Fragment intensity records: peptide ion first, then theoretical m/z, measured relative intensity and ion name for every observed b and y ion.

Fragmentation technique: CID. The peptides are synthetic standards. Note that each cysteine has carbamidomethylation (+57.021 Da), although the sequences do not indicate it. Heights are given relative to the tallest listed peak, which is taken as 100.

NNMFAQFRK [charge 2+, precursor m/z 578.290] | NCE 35
m/z = 796.446, rel = 100, label = y6
m/z = 649.378, rel = 70, label = y5
m/z = 360.134, rel = 49, label = b3
m/z = 464.247, rel = 49, label = y7²⁺
m/z = 229.093, rel = 39, label = b2
m/z = 927.487, rel = 39, label = y7
m/z = 450.282, rel = 30, label = y3
m/z = 521.269, rel = 28, label = y8²⁺
m/z = 1009.467, rel = 15, label = b8
m/z = 507.202, rel = 12, label = b4
m/z = 303.214, rel = 9, label = y2
m/z = 505.237, rel = 6, label = b8²⁺
m/z = 706.298, rel = 5, label = b6
m/z = 325.193, rel = 4, label = y5²⁺
m/z = 398.727, rel = 2, label = y6²⁺
m/z = 853.366, rel = 2, label = b7

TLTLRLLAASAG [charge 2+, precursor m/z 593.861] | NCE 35
m/z = 811.540, rel = 100, label = b7
m/z = 953.614, rel = 81, label = b9
m/z = 882.577, rel = 77, label = b8
m/z = 520.827, rel = 54, label = b10²⁺
m/z = 556.345, rel = 44, label = b11²⁺
m/z = 376.183, rel = 40, label = y5
m/z = 305.146, rel = 24, label = y4
m/z = 234.108, rel = 21, label = y3
m/z = 585.372, rel = 20, label = b5
m/z = 477.311, rel = 17, label = b9²⁺
m/z = 1040.646, rel = 16, label = b10
m/z = 489.267, rel = 13, label = y6
m/z = 972.584, rel = 12, label = y10
m/z = 543.338, rel = 7, label = y11²⁺
m/z = 698.456, rel = 7, label = b6
m/z = 441.792, rel = 6, label = b8²⁺
m/z = 486.795, rel = 4, label = y10²⁺
m/z = 215.139, rel = 3, label = b2
m/z = 758.452, rel = 3, label = y8
m/z = 871.536, rel = 3, label = y9
m/z = 316.187, rel = 2, label = b3
m/z = 429.271, rel = 2, label = b4
m/z = 436.272, rel = 1, label = y9²⁺
m/z = 602.351, rel = 1, label = y7

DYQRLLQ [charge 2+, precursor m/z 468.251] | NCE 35
m/z = 789.425, rel = 100, label = b6
m/z = 657.404, rel = 32, label = y5
m/z = 676.341, rel = 25, label = b5
m/z = 147.076, rel = 24, label = y1
m/z = 260.160, rel = 17, label = y2
m/z = 529.346, rel = 17, label = y4
m/z = 279.098, rel = 12, label = b2
m/z = 395.216, rel = 8, label = b6²⁺
m/z = 410.737, rel = 7, label = y6²⁺
m/z = 563.257, rel = 7, label = b4
m/z = 373.245, rel = 5, label = y3
m/z = 407.156, rel = 4, label = b3
m/z = 329.206, rel = 3, label = y5²⁺
m/z = 338.674, rel = 3, label = b5²⁺
m/z = 265.176, rel = 1, label = y4²⁺

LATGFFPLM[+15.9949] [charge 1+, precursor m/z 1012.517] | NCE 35
m/z = 376.190, rel = 100, label = y3
m/z = 828.396, rel = 51, label = y7
m/z = 523.258, rel = 42, label = y4
m/z = 847.471, rel = 39, label = b8
m/z = 637.334, rel = 30, label = b6
m/z = 899.433, rel = 15, label = y8
m/z = 727.348, rel = 7, label = y6
m/z = 670.327, rel = 6, label = y5
m/z = 734.387, rel = 3, label = b7
m/z = 490.266, rel = 2, label = b5

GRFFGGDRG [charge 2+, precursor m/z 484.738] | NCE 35
m/z = 737.337, rel = 100, label = b7
m/z = 232.140, rel = 68, label = y2
m/z = 755.347, rel = 62, label = y7
m/z = 447.222, rel = 58, label = b8²⁺
m/z = 456.228, rel = 56, label = y8²⁺
m/z = 461.210, rel = 50, label = y5
m/z = 608.279, rel = 42, label = y6
m/z = 214.130, rel = 18, label = b2
m/z = 508.267, rel = 18, label = b4
m/z = 622.310, rel = 13, label = b6
m/z = 369.172, rel = 12, label = b7²⁺
m/z = 565.288, rel = 12, label = b5
m/z = 404.189, rel = 10, label = y4
m/z = 361.198, rel = 8, label = b3
m/z = 254.637, rel = 5, label = b4²⁺
m/z = 311.658, rel = 5, label = b6²⁺
m/z = 347.167, rel = 3, label = y3
m/z = 378.177, rel = 3, label = y7²⁺
m/z = 283.148, rel = 1, label = b5²⁺

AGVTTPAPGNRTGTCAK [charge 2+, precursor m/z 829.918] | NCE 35
m/z = 1229.606, rel = 100, label = y12
m/z = 1061.516, rel = 68, label = y10
m/z = 615.306, rel = 56, label = y12²⁺
m/z = 716.354, rel = 29, label = y14²⁺
m/z = 665.830, rel = 22, label = y13²⁺
m/z = 531.261, rel = 21, label = y10²⁺
m/z = 765.888, rel = 11, label = y15²⁺
m/z = 430.230, rel = 10, label = b5
m/z = 794.399, rel = 9, label = y16²⁺
m/z = 1132.553, rel = 8, label = y11
m/z = 562.296, rel = 7, label = b12²⁺
m/z = 598.320, rel = 6, label = b7
m/z = 793.398, rel = 6, label = y7
m/z = 1330.653, rel = 6, label = y13
m/z = 637.297, rel = 5, label = y6
m/z = 1022.538, rel = 5, label = b11
m/z = 1281.655, rel = 4, label = b14
m/z = 378.181, rel = 3, label = y3
m/z = 536.250, rel = 3, label = y5
m/z = 566.780, rel = 3, label = y11²⁺
m/z = 695.372, rel = 3, label = b8
m/z = 756.865, rel = 3, label = b16²⁺
m/z = 1123.585, rel = 3, label = b12
m/z = 329.182, rel = 2, label = b4
m/z = 752.394, rel = 2, label = b9
m/z = 964.463, rel = 2, label = y9
m/z = 1431.701, rel = 2, label = y14
m/z = 1441.685, rel = 2, label = b15
m/z = 1512.722, rel = 2, label = b16
m/z = 479.228, rel = 1, label = y4
m/z = 721.346, rel = 1, label = b15²⁺
m/z = 1180.607, rel = 1, label = b13
m/z = 1530.769, rel = 1, label = y15

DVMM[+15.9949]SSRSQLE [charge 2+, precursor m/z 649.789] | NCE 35
m/z = 576.263, rel = 100, label = b10²⁺
m/z = 632.336, rel = 38, label = y5
m/z = 1038.434, rel = 38, label = b9
m/z = 592.276, rel = 33, label = y10²⁺
m/z = 519.721, rel = 24, label = b9²⁺
m/z = 542.742, rel = 24, label = y9²⁺
m/z = 823.344, rel = 16, label = b7
m/z = 261.145, rel = 15, label = y2
m/z = 1151.518, rel = 11, label = b10
m/z = 476.235, rel = 9, label = y4
m/z = 719.368, rel = 9, label = y6
m/z = 806.400, rel = 9, label = y7
m/z = 667.243, rel = 7, label = b6
m/z = 910.376, rel = 5, label = b8
m/z = 953.436, rel = 5, label = y8
m/z = 215.103, rel = 4, label = b2
m/z = 389.203, rel = 4, label = y3
m/z = 477.221, rel = 4, label = y8²⁺
m/z = 493.179, rel = 4, label = b4
m/z = 580.211, rel = 4, label = b5

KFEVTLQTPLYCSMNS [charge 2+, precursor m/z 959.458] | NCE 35
m/z = 947.520, rel = 100, label = b8
m/z = 1072.444, rel = 80, label = y9
m/z = 846.472, rel = 79, label = b7
m/z = 971.396, rel = 74, label = y8
m/z = 906.937, rel = 59, label = b15²⁺
m/z = 1320.720, rel = 49, label = b11
m/z = 1157.656, rel = 38, label = b10
m/z = 718.413, rel = 33, label = b6
m/z = 1200.502, rel = 29, label = y10
m/z = 761.259, rel = 24, label = y6
m/z = 598.196, rel = 21, label = y5
m/z = 849.915, rel = 21, label = b14²⁺
m/z = 1480.750, rel = 18, label = b12
m/z = 1414.634, rel = 17, label = y12
m/z = 1313.586, rel = 15, label = y11
m/z = 504.282, rel = 14, label = b4
m/z = 605.329, rel = 12, label = b5
m/z = 784.395, rel = 10, label = b13²⁺
m/z = 874.343, rel = 8, label = y7
m/z = 438.165, rel = 6, label = y4
m/z = 1698.823, rel = 6, label = b14
m/z = 1567.782, rel = 5, label = b13
m/z = 660.864, rel = 4, label = b11²⁺
m/z = 740.879, rel = 4, label = b12²⁺
m/z = 1513.703, rel = 4, label = y13
m/z = 1044.572, rel = 3, label = b9
m/z = 351.133, rel = 2, label = y3
m/z = 405.213, rel = 2, label = b3
m/z = 579.332, rel = 2, label = b10²⁺
m/z = 1642.745, rel = 2, label = y14
m/z = 474.263, rel = 1, label = b8²⁺

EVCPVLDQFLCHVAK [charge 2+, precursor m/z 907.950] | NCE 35
m/z = 793.895, rel = 100, label = y13²⁺
m/z = 713.879, rel = 69, label = y12²⁺
m/z = 1426.751, rel = 43, label = y12
m/z = 1117.546, rel = 37, label = y9
m/z = 1002.519, rel = 31, label = y8
m/z = 1230.630, rel = 29, label = y10
m/z = 614.308, rel = 14, label = y5
m/z = 727.392, rel = 12, label = y6
m/z = 874.460, rel = 12, label = y7
m/z = 813.381, rel = 10, label = b7
m/z = 585.270, rel = 8, label = b5
m/z = 698.354, rel = 8, label = b6
m/z = 843.429, rel = 8, label = y14²⁺
m/z = 389.149, rel = 6, label = b3
m/z = 454.277, rel = 6, label = y4
m/z = 615.819, rel = 6, label = y10²⁺
m/z = 1597.750, rel = 6, label = b13
m/z = 834.897, rel = 4, label = b14²⁺
m/z = 1088.508, rel = 4, label = b9
m/z = 1201.592, rel = 4, label = b10
m/z = 1361.623, rel = 4, label = b11
m/z = 1668.787, rel = 4, label = b14
m/z = 317.218, rel = 2, label = y3
m/z = 665.353, rel = 2, label = y11²⁺
m/z = 1329.698, rel = 2, label = y11
m/z = 1498.682, rel = 2, label = b12

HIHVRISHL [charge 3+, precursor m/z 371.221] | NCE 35
m/z = 490.780, rel = 100, label = b8²⁺
m/z = 362.727, rel = 62, label = y6²⁺
m/z = 132.102, rel = 31, label = y1
m/z = 431.256, rel = 27, label = y7²⁺
m/z = 487.798, rel = 23, label = y8²⁺
m/z = 251.150, rel = 19, label = b2
m/z = 356.193, rel = 17, label = y3
m/z = 422.251, rel = 11, label = b7²⁺
m/z = 313.193, rel = 6, label = y5²⁺
m/z = 322.193, rel = 6, label = b5²⁺
m/z = 269.161, rel = 3, label = y2
m/z = 643.379, rel = 3, label = b5
m/z = 194.608, rel = 2, label = b3²⁺
m/z = 388.209, rel = 2, label = b3
m/z = 469.277, rel = 2, label = y4

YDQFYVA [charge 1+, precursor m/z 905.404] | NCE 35
m/z = 816.356, rel = 100, label = b6
m/z = 717.288, rel = 40, label = b5
m/z = 554.225, rel = 6, label = b4
m/z = 407.156, rel = 2, label = b3
m/z = 627.314, rel = 2, label = y5
m/z = 499.255, rel = 1, label = y4